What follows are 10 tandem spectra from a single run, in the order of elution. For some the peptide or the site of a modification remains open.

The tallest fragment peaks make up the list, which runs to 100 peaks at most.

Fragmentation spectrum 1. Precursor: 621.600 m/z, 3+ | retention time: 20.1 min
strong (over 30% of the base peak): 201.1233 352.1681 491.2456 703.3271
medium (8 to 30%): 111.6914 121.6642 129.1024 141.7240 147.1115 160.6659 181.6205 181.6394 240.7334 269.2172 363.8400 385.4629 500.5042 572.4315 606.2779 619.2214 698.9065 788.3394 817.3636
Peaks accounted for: 147.11 [y1+], 491.25 [y4+], 606.28 [y5+], 703.33 [y6+], 352.17 [y6++], 817.36 [y7+], 788.34 [b7+], 129.10 [y1-H2O+], 201.12 [a2+]
Best hit: DLKDNSDEENPDTNEK
How sure: 90%
PTMs: none; Formula: C73H115N21O36; Calculated mass: 1861.7814 Da; Bond coverage: 6 of 15

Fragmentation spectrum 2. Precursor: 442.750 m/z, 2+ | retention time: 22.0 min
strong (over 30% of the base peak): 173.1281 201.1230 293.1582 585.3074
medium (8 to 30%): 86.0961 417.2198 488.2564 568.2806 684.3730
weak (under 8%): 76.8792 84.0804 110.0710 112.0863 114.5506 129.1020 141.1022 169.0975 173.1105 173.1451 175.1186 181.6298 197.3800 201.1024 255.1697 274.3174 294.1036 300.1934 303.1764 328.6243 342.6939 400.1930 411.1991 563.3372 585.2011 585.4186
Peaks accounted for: 175.12 [y1+], 585.31 [y6+], 293.16 [y6++], 684.37 [y7+], 342.69 [y7++], 201.12 [b2+], 300.19 [b3+], 568.28 [y6-NH3+], 173.13 [a2+], 141.10 [int(AP-CO)], 169.10 [int(AP)], 86.10 [immonium L/I], 112.09 [immonium R-NH3]
Best hit: LSVGQGAPR
How sure: 75%

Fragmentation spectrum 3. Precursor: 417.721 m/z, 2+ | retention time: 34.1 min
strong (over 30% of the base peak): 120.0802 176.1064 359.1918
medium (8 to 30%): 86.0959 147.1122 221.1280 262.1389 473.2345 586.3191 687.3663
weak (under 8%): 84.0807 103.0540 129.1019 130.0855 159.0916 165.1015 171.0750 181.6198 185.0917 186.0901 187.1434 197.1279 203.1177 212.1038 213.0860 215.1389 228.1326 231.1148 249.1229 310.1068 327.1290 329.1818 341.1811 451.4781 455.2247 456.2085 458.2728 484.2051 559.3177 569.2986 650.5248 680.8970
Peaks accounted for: 147.11 [y1+], 262.14 [y2+], 359.19 [y3+], 473.23 [y4+], 586.32 [y5+], 687.37 [y6+], 249.12 [b2+], 129.10 [y1-H2O+], 130.09 [y1-NH3+], 341.18 [y3-H2O+], 455.22 [y4-H2O+], 456.21 [y4-NH3+], 231.11 [b2-H2O+], 221.13 [a2+], 185.09 [int(PD-CO)], 187.14 [int(TI-CO)], 197.13 [int(TI-H2O)], 212.10 [int(NP)], 213.09 [int(PD)], 215.14 [int(TI)], 228.13 [int(IN)], 327.13 [int(NPD)], 329.18 [int(TIN)], 84.08 [immonium K-NH3], 86.10 [immonium L/I], 120.08 [immonium F]
Best hit: FTINPDK
How sure: 99%
PTMs: none; Formula: C38H59N9O12; Calculated mass: 833.4283 Da; Bond coverage: 6 of 6

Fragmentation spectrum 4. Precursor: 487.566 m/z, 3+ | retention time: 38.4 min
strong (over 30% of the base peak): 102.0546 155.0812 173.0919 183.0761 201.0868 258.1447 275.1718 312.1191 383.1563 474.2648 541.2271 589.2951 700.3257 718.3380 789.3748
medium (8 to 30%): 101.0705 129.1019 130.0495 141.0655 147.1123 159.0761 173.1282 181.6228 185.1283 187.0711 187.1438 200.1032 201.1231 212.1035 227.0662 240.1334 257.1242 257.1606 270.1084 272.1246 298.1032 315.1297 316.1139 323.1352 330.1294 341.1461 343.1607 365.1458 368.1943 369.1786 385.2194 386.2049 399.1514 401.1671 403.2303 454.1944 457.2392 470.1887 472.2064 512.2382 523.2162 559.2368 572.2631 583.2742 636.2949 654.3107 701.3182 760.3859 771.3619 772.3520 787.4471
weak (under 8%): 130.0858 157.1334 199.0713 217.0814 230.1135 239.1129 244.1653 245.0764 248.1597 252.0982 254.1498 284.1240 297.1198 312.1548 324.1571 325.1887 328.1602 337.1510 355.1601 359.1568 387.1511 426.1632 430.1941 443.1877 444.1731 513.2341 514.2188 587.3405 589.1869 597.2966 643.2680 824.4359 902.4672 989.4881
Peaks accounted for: 147.11 [y1+], 275.17 [y2+], 403.23 [y3+], 474.26 [y4+], 589.30 [y5+], 718.34 [y6+], 789.37 [y7+], 902.47 [y8+], 989.49 [y9+], 201.09 [b2+], 330.13 [b3+], 401.17 [b4+], 472.21 [b5+], 559.24 [b6+], 129.10 [y1-H2O+], 130.09 [y1-NH3+], 257.16 [y2-H2O+], 258.14 [y2-NH3+], 385.22 [y3-H2O+], 386.20 [y3-NH3+], 457.24 [y4-NH3+], 572.26 [y5-NH3+], 700.33 [y6-H2O+], 771.36 [y7-H2O+], 772.35 [y7-NH3+], 183.08 [b2-H2O+], 312.12 [b3-H2O+], 383.16 [b4-H2O+], 454.19 [b5-H2O+], 541.23 [b6-H2O+], 654.31 [b7-H2O+], 102.05 [a1+], 173.09 [a2+], 141.07 [int(AS-H2O)], 157.13 [int(LA-CO)], 159.08 [int(AS)], 173.13 [int(SL-CO)], 185.13 [int(LA)], 187.07 [int(DA)], 200.10 [int(AQ)], 201.12 [int(SL)], 212.10 [int(AAS-H2O)], 217.08 [int(ED-CO)], 227.07 [int(ED-H2O)], 230.11 [int(AAS)], 245.08 [int(ED)], 257.12 [int(QQ)], 272.12 [int(AEA)], 298.10 [int(AED-H2O)], 315.13 [int(DAQ)], 316.11 [int(AED)], 328.16 [int(AQQ)], 343.16 [int(AEAA)], 359.16 [int(EAAS)], 387.15 [int(AEDA)], 443.19 [int(DAQQ)], 444.17 [int(EDAQ)], 101.07 [immonium Q]
Best hit: EAEAASLAEDAQQK
How sure: 99%
PTMs: none; Formula: C59H97N17O26; Calculated mass: 1459.6791 Da; Bond coverage: 12 of 13

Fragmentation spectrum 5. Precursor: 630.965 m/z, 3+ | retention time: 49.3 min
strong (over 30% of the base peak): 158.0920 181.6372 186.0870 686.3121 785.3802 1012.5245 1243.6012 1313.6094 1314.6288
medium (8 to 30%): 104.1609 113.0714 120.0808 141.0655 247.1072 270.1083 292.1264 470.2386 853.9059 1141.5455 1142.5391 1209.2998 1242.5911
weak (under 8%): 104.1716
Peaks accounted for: 470.24 [y4+], 686.31 [y6+], 785.38 [y7+], 1012.52 [y9+], 1141.55 [y10+], 1242.59 [y11+], 1313.61 [y12+], 186.09 [b2+], 270.11 [b3-NH3+], 158.09 [a2+], 120.08 [immonium F], 1142.54 [y10+ isotope]
Best hit: NATSGFATENIVSEHGEK
How sure: 90%
PTMs: none; Formula: C79H123N23O31; Calculated mass: 1889.8755 Da; Bond coverage: 8 of 17; Protein's organism: Arabidopsis thaliana

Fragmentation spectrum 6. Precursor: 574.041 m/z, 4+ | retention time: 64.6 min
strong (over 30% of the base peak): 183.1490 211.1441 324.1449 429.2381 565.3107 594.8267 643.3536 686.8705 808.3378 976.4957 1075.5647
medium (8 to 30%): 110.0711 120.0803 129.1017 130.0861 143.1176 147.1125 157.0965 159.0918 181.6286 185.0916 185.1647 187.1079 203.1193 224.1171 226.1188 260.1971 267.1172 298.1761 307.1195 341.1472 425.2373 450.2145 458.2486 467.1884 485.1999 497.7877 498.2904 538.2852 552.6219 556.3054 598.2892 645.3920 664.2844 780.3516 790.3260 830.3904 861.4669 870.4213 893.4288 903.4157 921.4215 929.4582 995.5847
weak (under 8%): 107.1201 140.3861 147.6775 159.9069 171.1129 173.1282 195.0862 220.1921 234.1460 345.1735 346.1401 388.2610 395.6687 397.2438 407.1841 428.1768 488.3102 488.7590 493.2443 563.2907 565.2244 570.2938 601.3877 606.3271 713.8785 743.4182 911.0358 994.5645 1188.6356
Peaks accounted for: 147.11 [y1+], 260.20 [y2+], 645.39 [y5+], 861.47 [y7+], 976.50 [y8+], 1075.56 [y9+], 538.29 [y9++], 594.83 [y10++], 643.35 [y11++], 429.24 [y11+++], 686.87 [y12++], 458.25 [y12+++], 743.42 [y13++], 324.14 [b2+], 664.28 [b6+], 808.34 [b8+], 921.42 [b9+], 129.10 [y1-H2O+], 130.09 [y1-NH3+], 790.33 [b8-H2O+], 395.67 [b8-H2O++], 903.42 [b9-H2O+], 893.43 [a9+], 143.12 [int(GI-CO)], 157.10 [int(SP-CO)], 171.11 [int(GI)], 183.15 [int(PI-CO)], 185.09 [int(SP)], 211.14 [int(PI)], 226.12 [int(PAG)], 298.18 [int(ISP)], 341.15 [int(PAGD)], 397.24 [int(SPIV)], 425.24 [int(PIVD)], 428.18 [int(PAGDS)], 485.20 [int(PAGDSG)], 110.07 [immonium H], 159.09 [immonium W]
Best hit: WHPAGDSGISPIVDSEKEQIK
How sure: 99%
PTMs: none; Formula: C101H157N27O34; Calculated mass: 2292.1386 Da; Bond coverage: 12 of 20

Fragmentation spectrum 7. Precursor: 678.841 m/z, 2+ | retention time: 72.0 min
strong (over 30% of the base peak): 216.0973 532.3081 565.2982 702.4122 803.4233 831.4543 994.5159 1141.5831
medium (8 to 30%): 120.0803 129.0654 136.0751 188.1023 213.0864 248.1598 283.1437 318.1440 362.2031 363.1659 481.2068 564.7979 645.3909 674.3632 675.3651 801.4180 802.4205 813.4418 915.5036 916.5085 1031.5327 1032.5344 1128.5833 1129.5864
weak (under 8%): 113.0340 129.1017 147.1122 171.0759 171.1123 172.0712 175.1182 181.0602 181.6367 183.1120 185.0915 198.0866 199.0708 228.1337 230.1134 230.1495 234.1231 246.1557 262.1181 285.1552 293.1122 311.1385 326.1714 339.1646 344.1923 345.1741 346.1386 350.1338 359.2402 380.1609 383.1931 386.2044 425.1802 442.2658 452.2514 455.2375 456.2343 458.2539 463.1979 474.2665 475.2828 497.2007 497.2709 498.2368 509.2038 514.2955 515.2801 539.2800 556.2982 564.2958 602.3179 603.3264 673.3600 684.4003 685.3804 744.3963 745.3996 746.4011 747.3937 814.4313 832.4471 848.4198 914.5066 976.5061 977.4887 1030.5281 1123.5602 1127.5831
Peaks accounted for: 147.11 [y1+], 248.16 [y2+], 362.20 [y3+], 475.28 [y4+], 532.31 [y5+], 645.39 [y6+], 702.41 [y7+], 831.45 [y8+], 994.52 [y9+], 1141.58 [y10+], 216.10 [b2+], 363.17 [b3+], 129.10 [y1-H2O+], 230.15 [y2-H2O+], 344.19 [y3-H2O+], 345.17 [y3-NH3+], 514.30 [y5-H2O+], 515.28 [y5-NH3+], 684.40 [y7-H2O+], 685.38 [y7-NH3+], 813.44 [y8-H2O+], 814.43 [y8-NH3+], 976.51 [y9-H2O+], 198.09 [b2-H2O+], 199.07 [b2-NH3+], 346.14 [b3-NH3+], 509.20 [b4-NH3+], 188.10 [a2+], 171.11 [int(GI)], 234.12 [int(NF-CO)], 262.12 [int(NF)], 283.14 [int(FY-CO)], 285.16 [int(GLN)], 293.11 [int(YE)], 311.14 [int(FY)], 350.13 [int(YEG)], 386.20 [int(GLNT)], 425.18 [int(NFY)], 497.20 [int(FYEG)], 120.08 [immonium F], 136.08 [immonium Y]
Best hit: TNFYEGIGLNTK
How sure: 99%
PTMs: none; Formula: C61H93N15O20; Calculated mass: 1355.6721 Da; Bond coverage: 10 of 11; Protein's organism: Arabidopsis thaliana
Probably co-isolated: AGVPDLGAAQDLAR (2+), giving 129.07 [b2+], 175.12 [y1+], 228.13 [b3+], 246.16 [y2+], 359.24 [y3+], 474.27 [y4+], 673.36 [y6+], 744.40 [y7+], 801.42 [y8+], 914.51 [y9+]

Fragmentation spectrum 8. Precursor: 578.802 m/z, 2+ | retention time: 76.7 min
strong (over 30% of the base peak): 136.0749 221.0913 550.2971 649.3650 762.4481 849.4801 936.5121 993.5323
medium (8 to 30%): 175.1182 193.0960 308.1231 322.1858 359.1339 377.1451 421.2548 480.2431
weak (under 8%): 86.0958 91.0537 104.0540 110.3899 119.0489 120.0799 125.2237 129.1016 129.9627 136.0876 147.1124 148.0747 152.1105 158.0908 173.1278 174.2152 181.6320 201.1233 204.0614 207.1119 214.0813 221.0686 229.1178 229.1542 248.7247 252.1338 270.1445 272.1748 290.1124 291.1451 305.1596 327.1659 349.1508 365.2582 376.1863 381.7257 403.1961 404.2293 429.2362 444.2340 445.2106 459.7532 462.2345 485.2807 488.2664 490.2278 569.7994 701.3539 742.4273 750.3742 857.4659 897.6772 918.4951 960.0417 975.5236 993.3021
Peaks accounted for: 175.12 [y1+], 322.19 [y2+], 421.25 [y3+], 550.30 [y4+], 649.37 [y5+], 762.45 [y6+], 381.73 [y6++], 849.48 [y7+], 936.51 [y8+], 993.53 [y9+], 221.09 [b2+], 308.12 [b3+], 158.09 [y1-NH3+], 305.16 [y2-NH3+], 404.23 [y3-NH3+], 918.50 [y8-H2O+], 459.75 [y8-H2O++], 975.52 [y9-H2O+], 488.27 [y9-H2O++], 290.11 [b3-H2O+], 377.15 [b4-H2O+], 490.23 [b5-H2O+], 193.10 [a2+], 569.80 [precursor-H2O++], 173.13 [int(SI-CO)], 201.12 [int(SI)], 229.12 [int(VE)], 376.19 [int(EVF)], 429.24 [int(SIVE)], 86.10 [immonium L/I], 120.08 [immonium F], 136.07 [immonium Y]
Best hit: YGSSIVEVFR
How sure: 99%
PTMs: none; Formula: C53H81N13O16; Calculated mass: 1155.5924 Da; Bond coverage: 9 of 9

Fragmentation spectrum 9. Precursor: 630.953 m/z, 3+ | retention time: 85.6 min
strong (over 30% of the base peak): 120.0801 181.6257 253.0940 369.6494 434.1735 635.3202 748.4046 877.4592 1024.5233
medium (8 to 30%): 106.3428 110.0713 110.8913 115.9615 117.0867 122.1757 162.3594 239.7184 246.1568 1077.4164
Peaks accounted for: 635.32 [y5+], 748.40 [y6+], 1024.52 [y8+], 253.09 [b2+], 369.65 [b6++], 434.17 [b7++], 110.07 [immonium H], 120.08 [immonium F]
Best hit: DHSFHNEFEISEMLR
How sure: 90%
PTMs: none; Formula: C82H119N23O27S; Calculated mass: 1889.8366 Da; Bond coverage: 5 of 14

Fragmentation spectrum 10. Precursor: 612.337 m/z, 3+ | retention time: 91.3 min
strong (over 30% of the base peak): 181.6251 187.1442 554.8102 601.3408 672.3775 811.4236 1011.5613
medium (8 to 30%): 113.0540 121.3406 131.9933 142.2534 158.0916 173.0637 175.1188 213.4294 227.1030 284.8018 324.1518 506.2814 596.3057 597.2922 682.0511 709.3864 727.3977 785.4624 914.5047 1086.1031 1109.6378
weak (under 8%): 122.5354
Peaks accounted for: 175.12 [y1+], 601.34 [y5+], 672.38 [y6+], 785.46 [y7+], 914.50 [y8+], 1011.56 [y9+], 506.28 [y9++], 554.81 [y10++], 727.40 [b7+], 158.09 [y1-NH3+], 596.31 [b6-H2O+], 597.29 [b6-NH3+], 709.39 [b7-H2O+], 227.10 [int(PE)]
Best hit: PSLQTSLPPELANNVVR
How sure: 90%
PTMs: none; Formula: C80H135N23O26; Calculated mass: 1833.9949 Da; Bond coverage: 7 of 16

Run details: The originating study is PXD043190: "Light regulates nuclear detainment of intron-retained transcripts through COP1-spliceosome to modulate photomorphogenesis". Organism: Arabidopsis thaliana. The study asks how light and the E3 ligase COP1 control intron retention and nuclear detainment of intron-retained transcripts through the spliceosome during Arabidopsis seedling photomorphogenesis. For this proteomics part, tagged dominant cop1-6 suppressor proteins (DCS1–DCS6) were immunoprecipitated from overexpression lines, and co-purified proteins were identified to define the DCS interactomes and their links to the spliceosome. Immunoprecipitation of tagged DCS proteins, on-bead Lys-C/trypsin digestion, StageTip cleanup; Easy-nLC 1200 with a 35 cm C18 column, 75 min gradient; Orbitrap Eclipse DDA with HCD fragmentation and ion-trap MS2. Enzyme: trypsin. Precursors were fragmented using HCD.